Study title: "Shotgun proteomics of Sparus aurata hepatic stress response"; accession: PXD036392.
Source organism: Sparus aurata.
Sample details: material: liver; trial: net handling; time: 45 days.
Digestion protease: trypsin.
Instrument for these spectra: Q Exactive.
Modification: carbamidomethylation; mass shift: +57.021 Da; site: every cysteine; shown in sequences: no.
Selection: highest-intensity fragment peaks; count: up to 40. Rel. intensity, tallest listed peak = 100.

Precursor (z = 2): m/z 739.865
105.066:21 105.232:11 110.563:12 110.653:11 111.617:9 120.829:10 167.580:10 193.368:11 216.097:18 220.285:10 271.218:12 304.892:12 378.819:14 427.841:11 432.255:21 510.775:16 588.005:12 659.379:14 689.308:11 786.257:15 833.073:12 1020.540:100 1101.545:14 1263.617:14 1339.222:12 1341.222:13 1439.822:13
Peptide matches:
1) SQGGEPTYNITVGR (fairly high)
Molecular formula: C62H99N19O23 | Matched intensity: 42% | Source protein: Profilin (pfn2, A0A671Z4F9) | Position in protein: 91-104 | Neutral mass: 1477.715 Da | Order not fixed by the main ion series: S1-Q2, G3-E5, P6-Y8, N9-I10, T11-R14
Marked peaks: 432.255 is y4+, 659.379 is y6+, 1020.540 is y9+, 510.775 is y9++, 1263.617 is y12+, 216.097 is b2+